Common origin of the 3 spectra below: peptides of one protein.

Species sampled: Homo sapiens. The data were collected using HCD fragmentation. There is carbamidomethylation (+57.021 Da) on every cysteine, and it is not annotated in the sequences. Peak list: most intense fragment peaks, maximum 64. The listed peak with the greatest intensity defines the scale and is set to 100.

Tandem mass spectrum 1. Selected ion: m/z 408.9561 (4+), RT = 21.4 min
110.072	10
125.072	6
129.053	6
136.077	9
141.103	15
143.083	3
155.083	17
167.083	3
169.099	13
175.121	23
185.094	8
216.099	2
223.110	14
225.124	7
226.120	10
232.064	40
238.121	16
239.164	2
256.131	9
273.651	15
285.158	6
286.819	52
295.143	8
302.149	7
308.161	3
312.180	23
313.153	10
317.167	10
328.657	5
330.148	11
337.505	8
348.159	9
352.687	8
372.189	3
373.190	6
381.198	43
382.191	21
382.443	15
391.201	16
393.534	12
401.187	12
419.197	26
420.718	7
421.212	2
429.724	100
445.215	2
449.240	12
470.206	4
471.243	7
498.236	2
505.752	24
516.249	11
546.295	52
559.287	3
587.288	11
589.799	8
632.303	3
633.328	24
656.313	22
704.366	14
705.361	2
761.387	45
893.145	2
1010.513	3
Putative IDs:
1) APSYPASTPGASPHHR: 0.98
Fragment ions:
110.072	10	immonium H
125.072	6	none
129.053	6	none
136.077	9	immonium Y
141.103	15	a2
143.083	3	none
155.083	17	PG internal
167.083	3	PS-H2O internal
169.099	13	b2
175.121	23	y1
185.094	8	PS internal
216.099	2	GAS internal
223.110	14	none
225.124	7	y3++
226.120	10	PGA internal
232.064	40	none
238.121	16	b3-H2O
239.164	2	none
256.131	9	b3
273.651	15	y4++
285.158	6	none
286.819	52	y8+++
295.143	8	none
302.149	7	none
308.161	3	y5-H2O++
312.180	23	y2
313.153	10	PGAS internal
317.167	10	y5++
328.657	5	none
330.148	11	PSY-H2O internal
337.505	8	none
348.159	9	PSY internal
352.687	8	y6++
372.189	3	y7-H2O++
373.190	6	y11+++
381.198	43	y7++
382.191	21	none
382.443	15	none
391.201	16	a4
393.534	12	none
401.187	12	b4-H2O
419.197	26	b4
420.718	7	y8-H2O++
421.212	2	y8-NH3++
429.724	100	y8++
445.215	2	PSYP internal
449.240	12	y3
470.206	4	none
471.243	7	y9-H2O++
498.236	2	b5-H2O
505.752	24	none
516.249	11	b5
546.295	52	y4
559.287	3	y11++
587.288	11	b6
589.799	8	none
632.303	3	none
633.328	24	y5
656.313	22	b7-H2O
704.366	14	y6
705.361	2	none
761.387	45	y7
893.145	2	none
1010.513	3	none

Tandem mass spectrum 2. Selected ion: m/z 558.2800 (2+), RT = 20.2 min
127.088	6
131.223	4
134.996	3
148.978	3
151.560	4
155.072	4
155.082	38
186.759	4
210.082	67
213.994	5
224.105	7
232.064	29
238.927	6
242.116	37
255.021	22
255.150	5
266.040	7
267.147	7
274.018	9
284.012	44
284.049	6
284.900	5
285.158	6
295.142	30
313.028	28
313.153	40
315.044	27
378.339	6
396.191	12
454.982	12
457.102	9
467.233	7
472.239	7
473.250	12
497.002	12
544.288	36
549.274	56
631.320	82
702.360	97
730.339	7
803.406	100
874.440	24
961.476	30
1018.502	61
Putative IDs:
1) PGSATASASNPR: 0.99
Fragment ions:
127.088	6	a2
131.223	4	none
134.996	3	none
148.978	3	none
151.560	4	none
155.072	4	none
155.082	38	b2
186.759	4	none
210.082	67	none
213.994	5	none
224.105	7	b3-H2O
232.064	29	none
238.927	6	none
242.116	37	b3
255.021	22	none
255.150	5	y2-NH3
266.040	7	none
267.147	7	none
274.018	9	none
284.012	44	none
284.049	6	none
284.900	5	none
285.158	6	a4
295.142	30	b4-H2O
313.028	28	none
313.153	40	b4
315.044	27	none
378.339	6	none
396.191	12	b5-H2O
454.982	12	none
457.102	9	none
467.233	7	b6-H2O
472.239	7	y10-H2O++
473.250	12	y4
497.002	12	none
544.288	36	y5
549.274	56	prec-H2O++
631.320	82	y6
702.360	97	y7
730.339	7	b9
803.406	100	y8
874.440	24	y9
961.476	30	y10
1018.502	61	y11

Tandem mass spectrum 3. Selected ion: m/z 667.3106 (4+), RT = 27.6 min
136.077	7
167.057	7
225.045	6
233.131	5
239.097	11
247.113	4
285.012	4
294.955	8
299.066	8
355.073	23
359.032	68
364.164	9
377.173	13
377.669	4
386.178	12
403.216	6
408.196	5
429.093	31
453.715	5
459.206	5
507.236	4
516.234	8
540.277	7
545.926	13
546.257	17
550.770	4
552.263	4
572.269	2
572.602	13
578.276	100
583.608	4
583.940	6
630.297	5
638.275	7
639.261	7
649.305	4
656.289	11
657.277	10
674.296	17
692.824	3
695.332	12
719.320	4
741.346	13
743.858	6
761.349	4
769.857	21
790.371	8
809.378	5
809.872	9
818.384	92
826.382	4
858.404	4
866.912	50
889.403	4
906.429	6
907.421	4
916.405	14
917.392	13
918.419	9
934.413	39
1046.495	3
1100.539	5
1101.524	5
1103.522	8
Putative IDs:
1) QSHYGTPYPPGPSGHGQQSYHRPM: 0.99
Fragment ions:
136.077	7	immonium Y
167.057	7	none
225.045	6	none
233.131	5	none
239.097	11	none
247.113	4	y2
285.012	4	none
294.955	8	none
299.066	8	none
355.073	23	none
359.032	68	none
364.164	9	none
377.173	13	b7-H2O++
377.669	4	b7-NH3++
386.178	12	b7++
403.216	6	y3
408.196	5	none
429.093	31	none
453.715	5	none
459.206	5	HYGT internal
507.236	4	b9-H2O++
516.234	8	b9++
540.277	7	y4
545.926	13	y15+++
546.257	17	y15+++ isotope
550.770	4	none
552.263	4	y9++
572.269	2	none
572.602	13	none
578.276	100	y16+++
583.608	4	b17+++
583.940	6	b17+++ isotope
630.297	5	none
638.275	7	none
639.261	7	none
649.305	4	y11++
656.289	11	b6-H2O
657.277	10	none
674.296	17	b6
692.824	3	y12++
695.332	12	none
719.320	4	none
741.346	13	y13++
743.858	6	none
761.349	4	y14-NH3++
769.857	21	y14++
790.371	8	y6
809.378	5	y15-H2O++
809.872	9	y15-NH3++
818.384	92	y15++
826.382	4	none
858.404	4	y16-NH3++
866.912	50	y16++
889.403	4	none
906.429	6	none
907.421	4	none
916.405	14	b8-H2O
917.392	13	b8-NH3
918.419	9	none
934.413	39	b8
1046.495	3	y8
1100.539	5	none
1101.524	5	none
1103.522	8	y9

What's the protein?
CREB-regulated transcription coactivator 2 (CRTC2, Q53ET0).

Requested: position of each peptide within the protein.
PGSATASASNPR (9-20), APSYPASTPGASPHHR (413-428), QSHYGTPYPPGPSGHGQQSYHRPM (528-551).

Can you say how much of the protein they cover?
52/693 residues (8%).